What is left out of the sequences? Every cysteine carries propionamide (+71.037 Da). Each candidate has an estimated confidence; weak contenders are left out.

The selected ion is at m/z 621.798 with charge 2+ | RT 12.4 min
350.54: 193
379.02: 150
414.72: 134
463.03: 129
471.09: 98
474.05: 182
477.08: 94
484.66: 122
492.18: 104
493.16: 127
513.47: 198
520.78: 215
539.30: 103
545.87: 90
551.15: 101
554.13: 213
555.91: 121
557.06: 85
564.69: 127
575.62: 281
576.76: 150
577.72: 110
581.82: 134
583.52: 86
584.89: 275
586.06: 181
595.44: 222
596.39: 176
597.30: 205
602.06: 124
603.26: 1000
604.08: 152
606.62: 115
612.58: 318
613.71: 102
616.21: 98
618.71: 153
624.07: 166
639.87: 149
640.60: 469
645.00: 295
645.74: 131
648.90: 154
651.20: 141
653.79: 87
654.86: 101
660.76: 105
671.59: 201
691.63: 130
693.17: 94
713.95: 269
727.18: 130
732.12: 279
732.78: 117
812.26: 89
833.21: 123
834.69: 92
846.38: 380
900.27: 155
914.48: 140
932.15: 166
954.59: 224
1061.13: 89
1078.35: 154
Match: EPVANEADNGVK
Reliability: high, 90%
Modified residues: none | Molecular formula: C51H83N15O21 | Calculated mass: 1241.5888 Da | Species: Desulfovibrio falkowii | Observed mass: 1241.581 Da
Explained peaks:
- y6, 603.26
- y8, 846.38
- b5-H2O, 493.16
- p-H2O 2+, 612.58
- y6 iso1, 604.08

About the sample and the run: In terms of species, the sample is from Desulfovibrio falkowii. Tests whether Desulfovibrio desulfuricans strain G11 fixes CO2 through the reductive glycine pathway. Label-free proteomes of cells grown autotrophically (H2/CO2/sulphate) were compared with cells grown heterotrophically with added acetate (acetate/H2/CO2/sulphate), in biological replicates; only two heterotrophic runs are in this set. Conditions of this sample: strain: G11 (DSM 7057); material: cells; medium: heterotrophic (acetate/H2/CO2/sulphate); time: late exponential phase. The digestion used trypsin. Mass spectrometer LTQ Orbitrap, fragmentation CID. The fragment scans are low resolution (about ±0.5 m/z).